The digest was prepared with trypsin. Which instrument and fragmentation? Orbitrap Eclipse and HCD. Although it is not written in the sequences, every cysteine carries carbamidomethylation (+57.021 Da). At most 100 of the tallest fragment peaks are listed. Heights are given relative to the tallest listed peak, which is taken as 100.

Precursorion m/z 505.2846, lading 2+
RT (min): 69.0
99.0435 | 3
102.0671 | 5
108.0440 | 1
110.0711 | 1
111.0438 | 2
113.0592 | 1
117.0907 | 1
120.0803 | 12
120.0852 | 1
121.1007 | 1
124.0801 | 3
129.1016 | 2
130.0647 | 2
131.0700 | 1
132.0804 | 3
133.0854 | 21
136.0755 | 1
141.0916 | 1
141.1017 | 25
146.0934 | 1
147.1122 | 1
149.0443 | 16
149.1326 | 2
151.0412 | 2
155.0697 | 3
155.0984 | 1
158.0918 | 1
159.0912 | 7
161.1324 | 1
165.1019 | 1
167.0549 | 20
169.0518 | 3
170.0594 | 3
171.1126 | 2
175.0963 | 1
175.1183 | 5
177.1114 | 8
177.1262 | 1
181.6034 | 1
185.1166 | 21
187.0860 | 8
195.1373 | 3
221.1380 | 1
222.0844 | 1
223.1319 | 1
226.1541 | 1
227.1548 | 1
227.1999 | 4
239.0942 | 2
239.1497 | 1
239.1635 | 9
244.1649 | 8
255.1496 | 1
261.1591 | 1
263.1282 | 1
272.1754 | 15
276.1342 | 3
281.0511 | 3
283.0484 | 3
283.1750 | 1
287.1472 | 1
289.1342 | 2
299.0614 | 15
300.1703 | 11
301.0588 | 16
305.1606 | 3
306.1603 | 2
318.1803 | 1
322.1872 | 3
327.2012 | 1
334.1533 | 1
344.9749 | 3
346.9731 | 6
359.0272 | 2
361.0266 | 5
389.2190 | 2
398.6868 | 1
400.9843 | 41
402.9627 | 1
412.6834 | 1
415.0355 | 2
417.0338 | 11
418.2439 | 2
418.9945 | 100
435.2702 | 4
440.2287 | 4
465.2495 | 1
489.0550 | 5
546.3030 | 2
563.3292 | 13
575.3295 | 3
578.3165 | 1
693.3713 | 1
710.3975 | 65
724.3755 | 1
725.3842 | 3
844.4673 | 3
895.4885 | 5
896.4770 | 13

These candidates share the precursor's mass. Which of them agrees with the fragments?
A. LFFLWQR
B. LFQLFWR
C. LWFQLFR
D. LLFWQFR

Pick C, LWFQLFR. Ion matches (b and y): 3 for A, 4 for B, 7 for C and 3 for D.

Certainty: confident, 99%
Peak assignments:
- 175.12: y1
- 322.19: y2
- 435.27: y3
- 563.33: y4
- 710.40: y5
- 896.48: y6
- 300.17: b2
- 158.09: y1-17
- 305.16: y2-17
- 418.24: y3-17
- 546.30: y4-17
- 693.37: y5-17
- 440.23: y6-17(2+)
- 272.18: a2
- 389.22: FQL internal
- 120.08: F immonium
- 159.09: W immonium